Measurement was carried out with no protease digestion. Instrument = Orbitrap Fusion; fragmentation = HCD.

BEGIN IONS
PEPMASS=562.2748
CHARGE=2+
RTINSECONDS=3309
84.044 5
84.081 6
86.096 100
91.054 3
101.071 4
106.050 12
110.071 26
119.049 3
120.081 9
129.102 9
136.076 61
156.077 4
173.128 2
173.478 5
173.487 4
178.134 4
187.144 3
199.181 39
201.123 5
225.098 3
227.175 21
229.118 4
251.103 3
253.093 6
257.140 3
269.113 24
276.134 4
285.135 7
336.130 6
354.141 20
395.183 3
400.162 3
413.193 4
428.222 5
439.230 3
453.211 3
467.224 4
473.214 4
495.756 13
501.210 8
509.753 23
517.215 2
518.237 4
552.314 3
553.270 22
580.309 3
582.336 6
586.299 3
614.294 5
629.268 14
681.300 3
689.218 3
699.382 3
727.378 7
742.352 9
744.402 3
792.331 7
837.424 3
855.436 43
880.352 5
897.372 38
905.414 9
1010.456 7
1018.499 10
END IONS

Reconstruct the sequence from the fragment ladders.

The precursor is at m/z 562.2748, its charge is 2+, and its neutral mass is 1122.535 Da.

Stepping through the y ions from the C-terminus, beginning from water plus a proton (19.018):
y1 106.050: +87.032 = S
y2 269.113: +163.063 = Y
y? 681.300: +412.187 = a gap, left open
y? 897.372: +216.072 = perhaps D + T, or E + S (order unknown)
y? 1010.456: +113.084 = L/I
Subtract the last y ion from the whole peptide (MH+): 113.09 = L/I

The b-ion series, read from the N-terminus, with a start of 1.007 (one proton):
b2 227.175: +226.168 = maybe L/I + L/I
b? 580.309: +353.134 = a gap, left open
b? 727.378: +147.069 = F
b? 855.436: +128.058 = Q
b? 1018.499: +163.063 = Y
Gap between the last b ion and the whole peptide (MH+, less water): 87.03 = S

From b 580.309, y 681.300 and the neutral mass: 137.06 = H

Partial sequence: LL(216.072 Da)HFQYS. I and L are not distinguished.

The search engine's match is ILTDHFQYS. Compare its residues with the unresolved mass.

Gap 216.072 -> TD (216.075)
Calculated mass 1122.535 Da; observed 1122.535 Da.

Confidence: 0.99
Peak labels:
mz,ion
86.096,imm L/I
136.076,imm Y
855.436,b7
199.181,a2
897.372,y7
110.071,imm H
269.113,y2
509.753,b8++
553.270,p-H2O++
227.175,b2
354.141,int TDH
106.050,y1
1018.499,b8
120.081,imm F
501.210,int TDHF
285.135,int HF
727.378,b6
1010.456,y8
253.093,int DH
336.130,int TDH-H2O
84.044,imm Q-NH3
428.222,b7++
880.352,y7-NH3
101.071,imm Q
413.193,int HFQ
467.224,int LTDH
276.134,int FQ
257.140,int HF-CO
552.314,a5
580.309,b5
681.300,y5
400.162,int DHF
251.103,y2-H2O
699.382,a6
837.424,b7-H2O
225.098,int DH-CO